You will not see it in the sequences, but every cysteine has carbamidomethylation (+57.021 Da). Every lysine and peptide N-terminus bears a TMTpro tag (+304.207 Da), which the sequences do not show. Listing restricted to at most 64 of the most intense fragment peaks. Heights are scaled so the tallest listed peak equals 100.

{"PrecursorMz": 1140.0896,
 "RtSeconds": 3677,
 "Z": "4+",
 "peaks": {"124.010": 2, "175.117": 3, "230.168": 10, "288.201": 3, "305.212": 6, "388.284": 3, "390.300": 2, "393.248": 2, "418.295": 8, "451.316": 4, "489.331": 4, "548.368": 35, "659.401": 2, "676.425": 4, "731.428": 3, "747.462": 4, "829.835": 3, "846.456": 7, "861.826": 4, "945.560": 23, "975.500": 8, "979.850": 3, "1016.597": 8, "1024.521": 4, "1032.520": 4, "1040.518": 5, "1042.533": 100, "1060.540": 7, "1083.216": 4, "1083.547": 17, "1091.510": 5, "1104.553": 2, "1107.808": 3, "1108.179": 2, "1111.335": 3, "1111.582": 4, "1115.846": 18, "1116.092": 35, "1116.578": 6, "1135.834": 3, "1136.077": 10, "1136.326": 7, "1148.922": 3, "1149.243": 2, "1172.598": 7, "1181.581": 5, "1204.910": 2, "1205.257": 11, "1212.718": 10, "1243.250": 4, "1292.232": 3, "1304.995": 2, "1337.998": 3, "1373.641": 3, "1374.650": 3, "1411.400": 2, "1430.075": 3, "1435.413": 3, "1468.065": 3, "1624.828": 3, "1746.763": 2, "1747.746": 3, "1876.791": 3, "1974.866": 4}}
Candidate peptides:
  LANQDEGPEDEEDEVPKKQNS[+79.9663]PVAPTAQPK (0.99)
Modified residues: phosphorylation on S21
Elemental formula: C169[13C]28H319N42[15N]8O69P
Calculated monoisotopic mass: 4556.3430 Da
Precursor mass error: -3.0 ppm
Share of listed intensity explained: 36%
Bond coverage: 15 of 29
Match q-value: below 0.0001
Protein match: Coiled-coil and C2 domain-containing protein 1A (CC2D1A, Q6P1N0)
Residues: 435-464
Taxon: Homo sapiens
Order not shown by the fragments: N3-Q4, P8-D10, E11-V15, P16-S21, P22-V23, P25-T26
Fragment annotation: 305.212 [intact tag], 390.300 [a1], 418.295 [b1], 451.316 [y1], 489.331 [b2], 548.368 [y2], 659.401 [y3-NH3], 676.425 [y3], 731.428 [b4], 747.462 [y4], 846.456 [b5], 861.826 [y15+++], 945.560 [y6], 975.500 [b6], 1016.597 [y7], 1032.520 [b7], 1135.834 [parent-NH3++++], 1136.077 [parent-NH3++++ iso1], 1136.326 [parent-NH3++++ iso2], 1212.718 [y9], 1243.250 [y15-H3PO4++], 1292.232 [y15++], 1373.641 [b10], 1374.650 [b10 iso1], 1974.866 [b15]

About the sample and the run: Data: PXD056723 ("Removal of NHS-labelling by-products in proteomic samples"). The study covers Homo sapiens and Bos taurus. Cleaved with trypsin. Mass spectrometer: Orbitrap Ascend. Fragmentation method: HCD.